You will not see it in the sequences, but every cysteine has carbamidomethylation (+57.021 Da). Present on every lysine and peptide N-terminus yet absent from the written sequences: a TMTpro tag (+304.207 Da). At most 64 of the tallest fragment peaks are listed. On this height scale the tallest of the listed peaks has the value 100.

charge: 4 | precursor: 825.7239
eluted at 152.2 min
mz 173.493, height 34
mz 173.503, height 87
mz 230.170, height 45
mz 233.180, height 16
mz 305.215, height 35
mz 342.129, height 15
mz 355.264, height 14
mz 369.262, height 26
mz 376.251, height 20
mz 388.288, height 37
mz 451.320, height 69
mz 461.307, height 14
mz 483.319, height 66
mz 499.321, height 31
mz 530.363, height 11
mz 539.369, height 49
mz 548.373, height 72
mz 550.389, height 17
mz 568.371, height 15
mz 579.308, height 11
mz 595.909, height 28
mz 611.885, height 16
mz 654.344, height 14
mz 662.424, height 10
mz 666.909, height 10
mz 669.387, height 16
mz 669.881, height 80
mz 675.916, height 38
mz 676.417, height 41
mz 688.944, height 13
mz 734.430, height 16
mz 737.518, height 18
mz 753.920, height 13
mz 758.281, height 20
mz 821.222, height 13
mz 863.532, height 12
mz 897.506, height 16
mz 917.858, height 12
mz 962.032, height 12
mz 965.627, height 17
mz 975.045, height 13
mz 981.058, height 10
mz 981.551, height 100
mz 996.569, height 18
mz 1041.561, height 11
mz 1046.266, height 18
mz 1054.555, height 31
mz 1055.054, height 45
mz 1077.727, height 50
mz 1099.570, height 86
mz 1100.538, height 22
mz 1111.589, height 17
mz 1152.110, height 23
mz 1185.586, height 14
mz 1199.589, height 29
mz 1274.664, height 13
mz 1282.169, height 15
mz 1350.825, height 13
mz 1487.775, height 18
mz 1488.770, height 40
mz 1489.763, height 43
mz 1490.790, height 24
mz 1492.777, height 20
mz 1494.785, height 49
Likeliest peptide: KPYPEDPAVYKPLSQEELQR
P(correct): 90%
Theoretical neutral mass: 3298.8383 Da; Error: +8.5 ppm; Matched intensity: 27%; Bonds covered: 5 of 19; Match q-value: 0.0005; Protein match: CCR4-NOT transcription complex subunit 4 (Cnot4, Q8BT14); Location: 58-77; Species: Mus musculus; Neutral mass: 3298.866 Da
Annotated peaks: 305.215 = cleaved tag; 342.129 = internal PED; 369.262 = b1 2+; 499.321 = b3 2+; 669.881 = b6 2+; 734.430 = b11 3+; 737.518 = b1; 753.920 = b8 2+; 821.222 = p-H2O 4+; 863.532 = internal PAVYK; 897.506 = y12 2+; 981.551 = y14 2+; 1099.570 = y9; 1152.110 = y17 2+; 1282.169 = y19 2+

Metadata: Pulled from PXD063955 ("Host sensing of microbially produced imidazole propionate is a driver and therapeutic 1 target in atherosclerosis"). The sample was taken from Mus musculus. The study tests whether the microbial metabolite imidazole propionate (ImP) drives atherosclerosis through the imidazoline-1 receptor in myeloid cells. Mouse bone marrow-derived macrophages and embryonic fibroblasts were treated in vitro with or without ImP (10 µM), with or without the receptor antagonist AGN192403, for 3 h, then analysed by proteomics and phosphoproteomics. Cleaved with trypsin. Acquired on Orbitrap Fusion with HCD.